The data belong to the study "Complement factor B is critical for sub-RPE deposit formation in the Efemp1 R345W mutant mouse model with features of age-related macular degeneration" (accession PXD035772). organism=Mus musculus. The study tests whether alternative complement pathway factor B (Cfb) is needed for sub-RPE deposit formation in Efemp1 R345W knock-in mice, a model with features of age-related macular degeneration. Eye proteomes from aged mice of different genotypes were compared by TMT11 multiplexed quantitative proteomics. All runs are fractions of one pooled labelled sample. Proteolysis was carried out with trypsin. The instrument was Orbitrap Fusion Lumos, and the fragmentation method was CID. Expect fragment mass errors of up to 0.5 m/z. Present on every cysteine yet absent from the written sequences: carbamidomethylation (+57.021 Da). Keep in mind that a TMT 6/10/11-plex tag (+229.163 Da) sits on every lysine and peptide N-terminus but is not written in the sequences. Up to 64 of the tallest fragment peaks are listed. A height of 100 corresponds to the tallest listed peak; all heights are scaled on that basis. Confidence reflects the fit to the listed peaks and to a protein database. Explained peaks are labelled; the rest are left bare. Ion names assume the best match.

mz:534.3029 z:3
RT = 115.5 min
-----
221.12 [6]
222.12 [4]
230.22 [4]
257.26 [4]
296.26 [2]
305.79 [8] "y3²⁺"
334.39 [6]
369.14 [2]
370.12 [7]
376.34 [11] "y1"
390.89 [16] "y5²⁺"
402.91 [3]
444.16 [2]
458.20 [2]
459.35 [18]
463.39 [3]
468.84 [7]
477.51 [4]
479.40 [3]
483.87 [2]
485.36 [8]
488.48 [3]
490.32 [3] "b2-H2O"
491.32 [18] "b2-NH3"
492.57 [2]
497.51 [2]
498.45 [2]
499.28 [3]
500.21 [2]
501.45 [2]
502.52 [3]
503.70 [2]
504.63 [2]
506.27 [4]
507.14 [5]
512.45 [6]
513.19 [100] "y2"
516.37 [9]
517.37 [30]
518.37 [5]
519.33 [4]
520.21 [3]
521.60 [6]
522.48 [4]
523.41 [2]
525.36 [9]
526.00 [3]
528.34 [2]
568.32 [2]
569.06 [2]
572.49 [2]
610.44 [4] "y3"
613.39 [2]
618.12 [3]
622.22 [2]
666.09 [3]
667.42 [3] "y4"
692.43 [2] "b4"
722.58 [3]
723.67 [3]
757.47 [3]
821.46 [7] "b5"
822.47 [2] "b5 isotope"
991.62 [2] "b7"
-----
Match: M[Oxidation]MALELGPHK
Est. probability: 50%
Also possible: MM[Oxidation]ALELGPHK, probability 45%
Taxon: Mus musculus; Precursor neutral mass: 1599.887 Da